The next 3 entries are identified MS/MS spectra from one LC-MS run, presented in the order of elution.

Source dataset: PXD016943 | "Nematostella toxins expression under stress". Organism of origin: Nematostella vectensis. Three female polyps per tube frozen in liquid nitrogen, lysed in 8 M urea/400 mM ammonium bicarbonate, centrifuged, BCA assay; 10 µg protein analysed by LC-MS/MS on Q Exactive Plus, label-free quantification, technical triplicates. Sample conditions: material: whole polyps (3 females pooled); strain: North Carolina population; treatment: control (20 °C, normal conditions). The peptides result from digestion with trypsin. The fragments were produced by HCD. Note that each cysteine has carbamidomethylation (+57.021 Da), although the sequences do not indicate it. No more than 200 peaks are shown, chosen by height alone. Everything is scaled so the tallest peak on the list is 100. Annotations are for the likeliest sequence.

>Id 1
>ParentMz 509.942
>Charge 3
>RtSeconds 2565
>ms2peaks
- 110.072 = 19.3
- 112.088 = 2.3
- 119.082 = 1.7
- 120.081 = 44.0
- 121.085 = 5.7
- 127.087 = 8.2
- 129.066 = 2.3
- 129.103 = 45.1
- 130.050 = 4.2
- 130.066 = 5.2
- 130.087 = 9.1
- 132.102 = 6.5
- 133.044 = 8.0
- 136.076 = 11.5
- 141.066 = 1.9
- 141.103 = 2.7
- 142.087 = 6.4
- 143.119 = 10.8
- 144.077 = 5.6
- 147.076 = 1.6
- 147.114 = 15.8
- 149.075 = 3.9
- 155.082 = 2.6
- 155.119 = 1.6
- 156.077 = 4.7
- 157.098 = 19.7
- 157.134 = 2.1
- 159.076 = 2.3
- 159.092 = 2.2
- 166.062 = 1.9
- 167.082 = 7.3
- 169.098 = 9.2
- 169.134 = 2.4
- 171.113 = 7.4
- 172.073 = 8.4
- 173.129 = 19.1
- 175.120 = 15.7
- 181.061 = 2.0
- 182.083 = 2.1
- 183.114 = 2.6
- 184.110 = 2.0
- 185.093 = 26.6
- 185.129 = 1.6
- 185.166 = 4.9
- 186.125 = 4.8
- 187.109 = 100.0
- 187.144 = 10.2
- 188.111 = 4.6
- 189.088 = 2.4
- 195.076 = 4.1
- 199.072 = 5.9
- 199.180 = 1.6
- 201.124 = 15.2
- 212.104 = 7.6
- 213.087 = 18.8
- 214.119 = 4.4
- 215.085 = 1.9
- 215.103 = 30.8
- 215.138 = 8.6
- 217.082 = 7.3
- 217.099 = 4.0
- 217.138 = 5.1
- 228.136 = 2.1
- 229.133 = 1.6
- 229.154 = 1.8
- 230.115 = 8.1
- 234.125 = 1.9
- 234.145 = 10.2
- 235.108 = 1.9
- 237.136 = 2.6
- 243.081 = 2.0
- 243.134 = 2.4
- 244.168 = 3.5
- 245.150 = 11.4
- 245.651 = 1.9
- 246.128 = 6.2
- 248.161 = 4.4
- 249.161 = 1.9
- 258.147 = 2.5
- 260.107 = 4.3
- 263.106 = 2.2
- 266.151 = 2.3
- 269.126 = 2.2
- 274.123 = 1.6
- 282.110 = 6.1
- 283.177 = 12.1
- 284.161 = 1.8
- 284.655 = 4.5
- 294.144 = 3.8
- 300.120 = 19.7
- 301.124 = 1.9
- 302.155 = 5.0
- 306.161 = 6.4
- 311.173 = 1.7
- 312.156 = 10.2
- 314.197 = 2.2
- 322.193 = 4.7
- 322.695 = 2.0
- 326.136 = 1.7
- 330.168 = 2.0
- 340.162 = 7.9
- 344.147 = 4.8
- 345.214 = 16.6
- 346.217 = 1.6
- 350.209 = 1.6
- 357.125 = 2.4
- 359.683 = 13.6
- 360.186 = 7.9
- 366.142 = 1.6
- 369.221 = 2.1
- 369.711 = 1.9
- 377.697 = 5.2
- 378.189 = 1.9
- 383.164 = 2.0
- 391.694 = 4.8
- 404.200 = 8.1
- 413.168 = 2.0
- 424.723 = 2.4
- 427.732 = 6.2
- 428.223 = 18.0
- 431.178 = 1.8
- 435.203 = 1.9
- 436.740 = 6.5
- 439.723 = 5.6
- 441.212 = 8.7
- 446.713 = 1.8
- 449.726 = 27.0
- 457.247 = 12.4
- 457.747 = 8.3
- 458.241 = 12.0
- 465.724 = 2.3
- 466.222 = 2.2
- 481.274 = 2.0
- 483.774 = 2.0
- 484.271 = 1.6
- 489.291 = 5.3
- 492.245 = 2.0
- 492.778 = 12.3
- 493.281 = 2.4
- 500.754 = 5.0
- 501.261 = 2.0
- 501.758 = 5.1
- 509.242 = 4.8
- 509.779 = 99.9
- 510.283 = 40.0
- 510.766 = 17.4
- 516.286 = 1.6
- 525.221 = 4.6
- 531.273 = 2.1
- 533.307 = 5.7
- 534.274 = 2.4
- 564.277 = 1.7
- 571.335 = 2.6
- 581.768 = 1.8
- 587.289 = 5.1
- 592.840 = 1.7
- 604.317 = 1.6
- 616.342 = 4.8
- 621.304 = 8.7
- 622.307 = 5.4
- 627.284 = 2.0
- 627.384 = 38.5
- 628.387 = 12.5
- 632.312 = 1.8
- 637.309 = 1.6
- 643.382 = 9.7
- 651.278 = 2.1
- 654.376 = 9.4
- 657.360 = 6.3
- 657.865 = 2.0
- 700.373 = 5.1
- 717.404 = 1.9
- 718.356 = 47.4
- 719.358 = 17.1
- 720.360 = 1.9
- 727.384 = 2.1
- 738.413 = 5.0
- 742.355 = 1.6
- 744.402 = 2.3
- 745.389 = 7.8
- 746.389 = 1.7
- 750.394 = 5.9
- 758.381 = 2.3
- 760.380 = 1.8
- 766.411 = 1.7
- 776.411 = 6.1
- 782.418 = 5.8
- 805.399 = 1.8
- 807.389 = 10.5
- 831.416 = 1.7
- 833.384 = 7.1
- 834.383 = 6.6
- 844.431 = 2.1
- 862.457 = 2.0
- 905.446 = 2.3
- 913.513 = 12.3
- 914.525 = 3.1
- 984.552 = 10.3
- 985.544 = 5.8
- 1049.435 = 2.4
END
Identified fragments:
* 147.11 = y1 +K
* 248.16 = y2 +T
* 345.21 = y3 +P
* 627.38 = y6 +PGK
* 314.20 = y6(2+)
* 913.51 = y9 +GTQ
* 984.55 = y10 +A
* 492.78 = y10(2+)
* 592.84 = y12(2+) +SI
* 657.36 = y13(2+) +E
* 215.10 = b2 +DV
* 344.15 = b3 +E
* 431.18 = b4 +S
* 129.10 = y1-H2O
* 130.09 = y1-NH3
* 738.41 = y7-NH3
* 369.22 = y7-H2O(2+)
* 369.71 = y7-NH3(2+)
* 483.77 = y10-H2O(2+)
* 326.14 = b3-H2O
* 413.17 = b4-H2O
* 632.31 = b13-NH3(2+)
* 187.11 = a2
* 212.10 = internal AGT-H2O
* 230.12 = internal AGT
* 283.18 = internal PGK
* 312.16 = internal ESI-H2O
* 330.17 = internal ESI
* 188.11 = a2+i
* 346.22 = y3+i
* 484.27 = y10-H2O(2+)+i
* 493.28 = y10(2+)+i
* 628.39 = y6+i
* 657.87 = y13(2+)+i
Best hit: DVESIAGTQPGKPTK
Estimated confidence: 99%
Modifications: none | Elemental formula: C65H110N18O24 | Bond coverage: 9 of 14

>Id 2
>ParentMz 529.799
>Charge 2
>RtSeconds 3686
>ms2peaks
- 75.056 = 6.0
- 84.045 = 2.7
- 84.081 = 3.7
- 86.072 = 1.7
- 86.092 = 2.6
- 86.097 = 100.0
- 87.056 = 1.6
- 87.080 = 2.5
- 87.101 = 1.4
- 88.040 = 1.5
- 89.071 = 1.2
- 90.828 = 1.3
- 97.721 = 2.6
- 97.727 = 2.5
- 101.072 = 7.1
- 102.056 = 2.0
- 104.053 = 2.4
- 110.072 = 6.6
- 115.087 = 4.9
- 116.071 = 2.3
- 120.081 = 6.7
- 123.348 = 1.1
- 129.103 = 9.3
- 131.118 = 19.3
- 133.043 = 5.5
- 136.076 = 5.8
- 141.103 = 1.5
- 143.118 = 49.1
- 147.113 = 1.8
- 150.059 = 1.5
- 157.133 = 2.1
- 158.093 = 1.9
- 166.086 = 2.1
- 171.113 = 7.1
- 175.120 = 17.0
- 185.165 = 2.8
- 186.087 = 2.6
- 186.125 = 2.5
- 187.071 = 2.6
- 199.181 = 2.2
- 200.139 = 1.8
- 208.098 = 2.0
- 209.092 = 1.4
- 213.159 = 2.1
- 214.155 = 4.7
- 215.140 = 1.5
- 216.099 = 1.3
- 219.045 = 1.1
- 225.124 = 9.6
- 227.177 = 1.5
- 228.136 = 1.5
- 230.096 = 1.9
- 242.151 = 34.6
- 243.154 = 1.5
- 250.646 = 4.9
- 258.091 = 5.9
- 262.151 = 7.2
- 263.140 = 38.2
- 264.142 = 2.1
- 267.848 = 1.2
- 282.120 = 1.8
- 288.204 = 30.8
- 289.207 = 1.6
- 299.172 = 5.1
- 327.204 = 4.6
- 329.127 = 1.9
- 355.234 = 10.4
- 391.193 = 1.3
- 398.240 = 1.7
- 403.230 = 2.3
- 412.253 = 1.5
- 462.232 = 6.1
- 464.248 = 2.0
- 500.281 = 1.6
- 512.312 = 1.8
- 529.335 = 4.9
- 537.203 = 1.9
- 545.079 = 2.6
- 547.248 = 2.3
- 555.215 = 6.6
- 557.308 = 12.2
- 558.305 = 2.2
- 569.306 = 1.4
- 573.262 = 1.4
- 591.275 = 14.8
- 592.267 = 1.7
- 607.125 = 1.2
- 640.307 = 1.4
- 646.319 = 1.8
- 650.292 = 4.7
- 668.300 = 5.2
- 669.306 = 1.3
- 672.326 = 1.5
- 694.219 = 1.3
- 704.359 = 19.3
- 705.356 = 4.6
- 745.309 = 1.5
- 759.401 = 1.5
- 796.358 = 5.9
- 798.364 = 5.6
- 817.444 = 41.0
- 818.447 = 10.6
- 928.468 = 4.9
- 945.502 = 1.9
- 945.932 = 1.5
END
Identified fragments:
* 175.12 = y1 +R
* 262.15 = y2 +S
* 391.19 = y3 +E
* 462.23 = y4 +A
* 591.28 = y5 +E
* 704.36 = y6 +I
* 817.44 = y7 +L
* 945.50 = y8 +Q
* 242.15 = b2 +IQ
* 355.23 = b3 +L
* 158.09 = y1-NH3
* 573.26 = y5-H2O
* 928.47 = y8-NH3
* 464.25 = y8-H2O(2+)
* 225.12 = b2-NH3
* 214.16 = a2
* 199.18 = internal LI-CO
* 227.18 = internal LI
* 84.05 = E-H2O immonium
* 86.10 = L/I immonium
* 101.07 = Q immonium
* 102.06 = E immonium
* 87.10 = L/I immonium+i
* 243.15 = b2+i
* 705.36 = y6+i
* 818.45 = y7+i
Best hit: IQLIEAESR
Estimated confidence: 99%
Modifications: none | Elemental formula: C45H79N13O16 | Bond coverage: 8 of 8 | Protein: Tropomyosin (NEMVEDRAFT_v1g210012, A7SC63) | Residues: 56-64

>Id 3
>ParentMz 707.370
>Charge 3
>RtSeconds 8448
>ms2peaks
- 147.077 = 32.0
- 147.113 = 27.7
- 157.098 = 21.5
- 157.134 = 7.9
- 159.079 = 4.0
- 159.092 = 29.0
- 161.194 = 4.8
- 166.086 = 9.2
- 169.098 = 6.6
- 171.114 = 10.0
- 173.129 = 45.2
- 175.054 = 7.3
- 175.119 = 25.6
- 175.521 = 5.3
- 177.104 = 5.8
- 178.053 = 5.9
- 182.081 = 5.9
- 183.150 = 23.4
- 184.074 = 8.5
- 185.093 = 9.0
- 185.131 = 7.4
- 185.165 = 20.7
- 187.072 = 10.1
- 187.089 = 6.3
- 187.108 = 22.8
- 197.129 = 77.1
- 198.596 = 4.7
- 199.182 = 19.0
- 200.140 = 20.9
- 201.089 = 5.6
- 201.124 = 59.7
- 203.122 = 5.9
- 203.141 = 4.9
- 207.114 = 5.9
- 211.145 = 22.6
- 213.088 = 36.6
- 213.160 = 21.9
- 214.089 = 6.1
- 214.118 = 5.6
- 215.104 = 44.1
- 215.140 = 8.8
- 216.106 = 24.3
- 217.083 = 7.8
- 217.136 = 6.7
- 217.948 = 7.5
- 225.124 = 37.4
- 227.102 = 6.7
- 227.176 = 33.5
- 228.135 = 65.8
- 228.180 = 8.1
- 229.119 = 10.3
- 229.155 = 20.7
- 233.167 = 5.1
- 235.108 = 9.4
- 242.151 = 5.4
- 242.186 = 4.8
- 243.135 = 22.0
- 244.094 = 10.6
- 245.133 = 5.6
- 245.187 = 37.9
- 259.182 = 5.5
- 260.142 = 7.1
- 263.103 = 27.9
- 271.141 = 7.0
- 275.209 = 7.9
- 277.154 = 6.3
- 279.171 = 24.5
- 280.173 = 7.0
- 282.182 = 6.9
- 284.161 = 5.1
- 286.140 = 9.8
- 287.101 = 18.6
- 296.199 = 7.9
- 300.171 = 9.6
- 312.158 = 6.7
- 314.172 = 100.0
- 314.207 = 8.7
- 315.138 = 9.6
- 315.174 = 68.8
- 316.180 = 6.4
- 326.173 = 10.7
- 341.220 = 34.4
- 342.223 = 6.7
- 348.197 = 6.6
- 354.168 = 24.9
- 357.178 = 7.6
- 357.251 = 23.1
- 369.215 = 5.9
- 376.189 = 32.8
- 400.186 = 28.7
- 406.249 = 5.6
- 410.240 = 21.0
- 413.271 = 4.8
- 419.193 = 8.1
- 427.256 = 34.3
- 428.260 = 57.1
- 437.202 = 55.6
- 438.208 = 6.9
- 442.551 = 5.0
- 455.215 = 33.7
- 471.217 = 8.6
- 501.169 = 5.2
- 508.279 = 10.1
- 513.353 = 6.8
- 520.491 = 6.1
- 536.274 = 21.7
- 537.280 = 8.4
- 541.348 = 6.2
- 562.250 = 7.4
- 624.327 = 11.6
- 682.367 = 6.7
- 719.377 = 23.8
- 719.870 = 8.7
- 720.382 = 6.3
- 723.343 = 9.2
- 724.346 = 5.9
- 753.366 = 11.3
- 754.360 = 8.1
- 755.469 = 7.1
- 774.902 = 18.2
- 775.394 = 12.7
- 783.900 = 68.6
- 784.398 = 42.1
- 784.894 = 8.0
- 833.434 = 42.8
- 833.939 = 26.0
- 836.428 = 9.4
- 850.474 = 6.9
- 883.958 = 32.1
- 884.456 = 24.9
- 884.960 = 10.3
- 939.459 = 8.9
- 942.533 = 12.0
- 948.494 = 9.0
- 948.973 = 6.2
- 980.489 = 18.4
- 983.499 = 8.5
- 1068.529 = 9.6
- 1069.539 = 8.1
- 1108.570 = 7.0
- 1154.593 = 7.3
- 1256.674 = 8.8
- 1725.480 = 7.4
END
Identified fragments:
* 147.11 = y1 +K
* 275.21 = y2 +K
* 406.25 = y3 +M
* 624.33 = y5 +SM
* 753.37 = y6 +E
* 980.49 = y8 +NL
* 719.38 = y12(2+)
* 783.90 = y13(2+) +E
* 833.43 = y14(2+) +V
* 883.96 = y15(2+) +T
* 225.12 = b2 +[Gln->pyro-Glu]-QL
* 354.17 = b3 +E
* 455.22 = b4 +T
* 207.11 = b2-H2O
* 437.20 = b4-H2O
* 536.27 = b5-H2O
* 197.13 = a2
* 326.17 = a3
* 357.18 = internal NLE
* 438.21 = b4-H2O+i
* 537.28 = b5-H2O+i
* 784.40 = y13(2+)+i
* 784.89 = y13(2+)+2i
* 833.94 = y14(2+)+i
* 884.46 = y15(2+)+i
* 884.96 = y15(2+)+2i
Best hit: [Gln->pyro-Glu]-QLETVESELKNLESMMKK
Estimated confidence: 90%
Modifications: cyclisation to pyroglutamate on the N-terminus | Elemental formula: C90H154N22O32S2 | Bond coverage: 11 of 17 | Protein: Oligomycin sensitivity conferral protein (NEMVEDRAFT_v1g94346, A7RV43) | Residues: 53-70